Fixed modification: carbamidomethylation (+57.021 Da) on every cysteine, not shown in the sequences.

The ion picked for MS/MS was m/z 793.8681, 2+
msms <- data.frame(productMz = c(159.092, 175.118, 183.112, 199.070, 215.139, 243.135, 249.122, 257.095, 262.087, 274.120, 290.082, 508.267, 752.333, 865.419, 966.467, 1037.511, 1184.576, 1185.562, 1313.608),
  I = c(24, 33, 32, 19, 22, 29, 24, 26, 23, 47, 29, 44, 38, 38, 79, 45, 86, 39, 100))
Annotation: 175.118 = y1, 508.267 = y3, 752.333 = y5, 865.419 = y6, 966.467 = y7, 1037.511 = y8, 1184.576 = y9, 1313.608 = y10, 274.120 = b2, 215.139 = internal TI, 243.135 = internal IE, 262.087 = internal CE-CO, 290.082 = internal CE, 159.092 = imm. W
Best hit: LCEFATIEDFWR (99%)
Theoretical neutral mass: 1585.7235 Da
Error: -1.2 ppm
Explained intensity: 82%
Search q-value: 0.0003

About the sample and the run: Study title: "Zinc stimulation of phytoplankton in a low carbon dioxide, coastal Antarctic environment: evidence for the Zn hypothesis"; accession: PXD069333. Digested with trypsin. Source instrument: Orbitrap Fusion.